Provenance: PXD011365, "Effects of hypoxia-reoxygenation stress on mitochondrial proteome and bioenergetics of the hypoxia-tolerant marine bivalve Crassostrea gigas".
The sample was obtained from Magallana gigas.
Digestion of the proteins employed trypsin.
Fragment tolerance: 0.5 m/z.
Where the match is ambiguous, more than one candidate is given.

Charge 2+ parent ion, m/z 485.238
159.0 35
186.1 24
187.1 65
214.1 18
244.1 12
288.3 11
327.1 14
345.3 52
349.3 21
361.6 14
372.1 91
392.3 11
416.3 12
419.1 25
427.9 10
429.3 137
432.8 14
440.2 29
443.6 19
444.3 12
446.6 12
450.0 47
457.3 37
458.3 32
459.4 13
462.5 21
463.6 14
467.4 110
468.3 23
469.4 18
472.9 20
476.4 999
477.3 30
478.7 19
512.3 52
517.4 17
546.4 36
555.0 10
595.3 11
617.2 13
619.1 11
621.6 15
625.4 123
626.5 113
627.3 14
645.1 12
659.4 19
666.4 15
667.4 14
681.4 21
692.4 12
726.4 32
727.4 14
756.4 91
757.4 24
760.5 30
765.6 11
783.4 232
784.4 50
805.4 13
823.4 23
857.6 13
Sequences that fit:
1. DAGTLYAMK: 99%
Modifications: none | Calculated monoisotopic mass: 968.4637 Da | From protein: Ribosomal protein S6 kinase (A0A8W8J9Q4) | Position in protein: 82-90 | Species: Magallana gigas
Fragment matches:
159.0 35 a2
186.1 24 ?
187.1 65 b2
214.1 18 ?
244.1 12 ?
288.3 11 ?
327.1 14 ?
345.3 52 b4
349.3 21 y3
361.6 14 ?
372.1 91 ?
392.3 11 ?
416.3 12 ?
419.1 25 ?
427.9 10 ?
429.3 137 ?
432.8 14 ?
440.2 29 b5-H2O
443.6 19 ?
444.3 12 ?
446.6 12 ?
450.0 47 ?
457.3 37 ?
458.3 32 b5
459.4 13 b5 iso1
462.5 21 ?
463.6 14 ?
467.4 110 ?
468.3 23 ?
469.4 18 ?
472.9 20 ?
476.4 999 precursor-H2O(2+)
477.3 30 ?
478.7 19 ?
512.3 52 y4
517.4 17 ?
546.4 36 ?
555.0 10 ?
595.3 11 ?
617.2 13 ?
619.1 11 ?
621.6 15 ?
625.4 123 y5
626.5 113 ?
627.3 14 ?
645.1 12 ?
659.4 19 ?
666.4 15 ?
667.4 14 ?
681.4 21 ?
692.4 12 ?
726.4 32 y6
727.4 14 y6 iso1
756.4 91 ?
757.4 24 ?
760.5 30 ?
765.6 11 ?
783.4 232 y7
784.4 50 y7 iso1
805.4 13 ?
823.4 23 b8
857.6 13 ?